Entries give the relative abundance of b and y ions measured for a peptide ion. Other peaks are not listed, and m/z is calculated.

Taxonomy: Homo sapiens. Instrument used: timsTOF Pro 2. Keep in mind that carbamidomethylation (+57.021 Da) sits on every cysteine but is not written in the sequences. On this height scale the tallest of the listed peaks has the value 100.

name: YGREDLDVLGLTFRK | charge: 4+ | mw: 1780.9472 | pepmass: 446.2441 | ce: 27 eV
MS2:
> 303.214   30 "y2"
> 361.221   79 "y6^2"
> 377.193   45 "b3"
> 417.763   49 "y7^2"
> 425.190   65 "b7^2"
> 450.282   100 "y3"
> 551.330   49 "y4"
> 559.777   44 "b10^2"
> 621.263   37 "b5"
> 664.414   22 "y5"
> 721.436   53 "y6"
> 734.347   10 "b6"
> 834.520   11 "y7"
> 849.374   68 "b7"
> 948.442   13 "b8"
END

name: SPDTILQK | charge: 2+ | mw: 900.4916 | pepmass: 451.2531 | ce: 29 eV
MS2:
> 275.171   20 "y2"
> 300.119   14 "b3"
> 388.255   100 "y3"
> 401.167   23 "b4"
> 501.340   40 "y4"
> 514.251   20 "b5"
> 602.387   37 "y5"
> 717.414   53 "y6"
> 755.393   29 "b7"
> 814.467   5 "y7"
END

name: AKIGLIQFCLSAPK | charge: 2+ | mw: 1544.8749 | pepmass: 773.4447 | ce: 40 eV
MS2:
> 244.166   22 "y2"
> 402.235   47 "y4"
> 515.319   18 "y5"
> 675.349   100 "y6"
> 822.418   40 "y7"
> 950.476   45 "y8"
> 1233.666   51 "y11"
> 1302.724   44 "b12"
> 1346.750   18 "y12"
END

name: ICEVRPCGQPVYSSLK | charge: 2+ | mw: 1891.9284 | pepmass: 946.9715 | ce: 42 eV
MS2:
> 260.197   66 "y2"
> 347.229   83 "y3"
> 403.165   28 "b3"
> 434.261   66 "y4"
> 502.233   30 "b4"
> 597.324   34 "y5"
> 658.334   100 "b5"
> 696.393   46 "y6"
> 793.445   74 "y7"
> 1100.498   34 "b9"
> 1235.609   14 "y11"
> 1296.619   45 "b11"
> 1459.682   29 "b12"
> 1546.714   32 "b13"
END

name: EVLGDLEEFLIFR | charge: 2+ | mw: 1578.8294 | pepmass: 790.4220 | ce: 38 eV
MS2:
> 322.187   64 "y2"
> 399.224   14 "b4"
> 435.271   42 "y3"
> 514.251   93 "b5"
> 548.355   100 "y4"
> 627.335   16 "b6"
> 695.424   51 "y5"
> 824.466   67 "y6"
> 953.509   81 "y7"
> 1066.593   75 "y8"
> 1181.620   86 "y9"
> 1238.642   97 "y10"
> 1351.726   81 "y11"
> 1450.794   15 "y12"
END

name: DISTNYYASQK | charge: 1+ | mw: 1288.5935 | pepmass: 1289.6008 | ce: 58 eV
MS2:
> 433.241   100 "y4"
> 596.304   55 "y5"
> 694.304   15 "b6"
> 759.367   37 "y6"
> 857.368   42 "b7"
> 873.410   45 "y7"
> 928.405   65 "b8"
> 974.458   13 "y8"
> 1015.437   45 "b9"
> 1143.495   44 "b10"
> 1174.574   14 "y10"
END

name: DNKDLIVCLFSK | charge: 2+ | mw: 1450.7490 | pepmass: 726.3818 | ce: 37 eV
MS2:
> 234.145   68 "y2"
> 358.172   22 "b3"
> 381.213   35 "y3"
> 473.199   96 "b4"
> 494.297   62 "y4"
> 586.283   42 "b5"
> 654.328   68 "y5"
> 699.367   30 "b6"
> 753.396   100 "y6"
> 798.436   39 "b7"
> 866.480   56 "y7"
> 958.466   25 "b8"
> 979.565   28 "y8"
> 1071.550   24 "b9"
> 1094.591   38 "y9"
> 1218.619   22 "b10"
> 1222.686   37 "y10"
END